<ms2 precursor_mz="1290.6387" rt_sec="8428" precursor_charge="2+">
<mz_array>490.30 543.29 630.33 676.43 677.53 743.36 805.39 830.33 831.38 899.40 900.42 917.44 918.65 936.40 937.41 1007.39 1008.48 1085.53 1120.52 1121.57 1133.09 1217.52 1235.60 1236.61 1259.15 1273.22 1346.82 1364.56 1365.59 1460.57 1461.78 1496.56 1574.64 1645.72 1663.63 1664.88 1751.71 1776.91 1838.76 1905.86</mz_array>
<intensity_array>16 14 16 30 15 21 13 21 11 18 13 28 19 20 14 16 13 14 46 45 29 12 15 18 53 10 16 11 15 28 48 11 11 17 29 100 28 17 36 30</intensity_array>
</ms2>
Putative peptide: [TMT6plex]-SPESLSSPAMEDLAMEWGGK[TMT6plex], 99%
Monoisotopic mass: 2579.2653 Da | Error: -1.0 ppm | Backbone bonds with an ion: 14 of 19 | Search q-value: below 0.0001 | Protein: Microtubule-associated protein 1A (Map1a, Q9QYR6) | Residues: 1310-1329 | Species: Mus musculus | Measured neutral mass: 2579.263 Da | Order not fixed by the main ion series: S1-E3, P8-A9, G18-K20
Assignments: 490.30 y3, 543.29 b3, 630.33 b4, 676.43 y4, 677.53 y4 13C, 743.36 b5, 805.39 y5, 830.33 b6, 831.38 b6 13C, 899.40 b7-H2O, 917.44 b7, 936.40 y6, 937.41 y6 13C, 1007.39 y7, 1008.48 y7 13C, 1085.53 b9, 1120.52 y8, 1217.52 y9-H2O, 1235.60 y9, 1364.56 y10, 1460.57 b12, 1645.72 y13-H2O, 1663.63 y13

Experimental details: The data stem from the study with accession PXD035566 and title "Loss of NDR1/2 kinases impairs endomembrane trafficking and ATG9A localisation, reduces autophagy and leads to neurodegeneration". The sample was prepared from Mus musculus. Conditions of this sample: strain: C57BL/6J background; material: hippocampus; time: postnatal day 20; extract: total proteome (phospho-enrichment flow-through), high-pH reversed-phase fraction; tmt mix: 5 control and 5 Ndr1/2 double knockout hippocampi; fraction: high-pH fraction 4. The digesting enzyme was trypsin. Instrument used: Orbitrap Eclipse. Fragmentation used: CID. Expect fragment mass errors of up to 0.5 m/z.